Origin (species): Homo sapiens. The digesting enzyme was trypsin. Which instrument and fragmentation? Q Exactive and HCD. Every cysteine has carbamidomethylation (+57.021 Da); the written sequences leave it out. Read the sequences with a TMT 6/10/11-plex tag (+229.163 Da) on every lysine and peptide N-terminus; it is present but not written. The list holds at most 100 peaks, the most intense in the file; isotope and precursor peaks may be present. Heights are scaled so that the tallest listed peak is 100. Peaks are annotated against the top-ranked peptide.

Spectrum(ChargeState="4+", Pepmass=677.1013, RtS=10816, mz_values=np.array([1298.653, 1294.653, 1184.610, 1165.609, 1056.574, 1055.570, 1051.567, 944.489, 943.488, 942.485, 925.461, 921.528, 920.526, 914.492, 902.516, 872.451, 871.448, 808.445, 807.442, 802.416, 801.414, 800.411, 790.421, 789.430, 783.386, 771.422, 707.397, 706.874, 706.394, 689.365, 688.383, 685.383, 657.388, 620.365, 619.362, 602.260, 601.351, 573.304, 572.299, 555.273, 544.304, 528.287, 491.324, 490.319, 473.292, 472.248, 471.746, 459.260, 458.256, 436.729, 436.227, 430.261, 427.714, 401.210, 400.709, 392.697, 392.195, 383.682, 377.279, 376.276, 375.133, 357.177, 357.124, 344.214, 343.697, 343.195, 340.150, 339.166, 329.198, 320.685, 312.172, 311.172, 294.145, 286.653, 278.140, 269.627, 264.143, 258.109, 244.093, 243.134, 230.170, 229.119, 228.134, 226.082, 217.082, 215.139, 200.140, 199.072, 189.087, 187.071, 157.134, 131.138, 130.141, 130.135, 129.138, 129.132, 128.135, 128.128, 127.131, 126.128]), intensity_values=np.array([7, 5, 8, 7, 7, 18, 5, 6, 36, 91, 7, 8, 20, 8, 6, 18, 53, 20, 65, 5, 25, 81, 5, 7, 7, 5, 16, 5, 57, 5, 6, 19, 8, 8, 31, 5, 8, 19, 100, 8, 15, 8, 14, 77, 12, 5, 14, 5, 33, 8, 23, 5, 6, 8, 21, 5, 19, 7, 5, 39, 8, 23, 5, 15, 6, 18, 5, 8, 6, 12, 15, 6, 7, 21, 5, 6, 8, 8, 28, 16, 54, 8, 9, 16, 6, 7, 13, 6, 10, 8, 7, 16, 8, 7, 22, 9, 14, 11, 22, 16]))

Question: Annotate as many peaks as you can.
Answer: 376.276 y1; 490.319 y2; 619.362 y3; 706.394 y4; 807.442 y5; 920.526 y6; 1051.567 y7; 1165.609 y8; 1294.653 y9; 344.214 b1; 458.256 b2; 572.299 b3; 685.383 b4; 800.411 b5; 871.448 b6; 942.485 b7; 1055.570 b8; 1184.610 b9; 1298.653 b10; 473.292 y2-NH3; 601.351 y3-H2O; 688.383 y4-H2O; 689.365 y4-NH3; 789.430 y5-H2O; 790.421 y5-NH3; 902.516 y6-H2O; 555.273 b3-NH3; 783.386 b5-NH3; 925.461 b7-NH3; 430.261 a2; 544.304 a3; 657.388 a4; 914.492 a7; 187.071 internal DA; 189.087 internal TS; 199.072 internal SE-H2O; 200.140 internal NI-CO; 215.139 internal LT; 217.082 internal SE; 226.082 internal EN-H2O; 228.134 internal NI; 229.119 internal ID; 243.134 internal IE; 244.093 internal EN; 258.109 internal DAA; 339.166 internal IEN-H2O; 357.124 internal ENM-H2O; 357.177 internal IEN; 375.133 internal ENM; 230.170 cleaved tag; 126.128 tag reporter; 127.131 tag reporter; 128.128 tag reporter; 128.135 tag reporter; 129.132 tag reporter; 129.138 tag reporter; 130.135 tag reporter; 130.141 tag reporter; 131.138 tag reporter; 377.279 y1 isotope; 459.260 b2 isotope; 491.324 y2 isotope; 573.304 b3 isotope; 620.365 y3 isotope; 707.397 y4 isotope; 801.414 b5 isotope; 802.416 b5 2nd isotope; 808.445 y5 isotope; 872.451 b6 isotope; 921.528 y6 isotope; 943.488 b7 isotope; 944.489 b7 2nd isotope; 1056.574 b8 isotope

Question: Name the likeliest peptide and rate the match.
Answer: NNNIDAAIENIENMLTSENK - very strong, 99%

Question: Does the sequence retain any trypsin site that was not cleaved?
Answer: None present.

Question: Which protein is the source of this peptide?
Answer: Leucine-rich PPR motif-containing protein, mitochondrial (LRPPRC, P42704), residues 1190 to 1209.

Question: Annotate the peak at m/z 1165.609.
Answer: The ion at m/z 1165.609 is y8, corresponding to the last 8 residues (NMLTSENK), charge 1+.

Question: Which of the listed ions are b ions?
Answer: b1, b2, b3, b4, b5, b6, b7, b8, b9 and b10.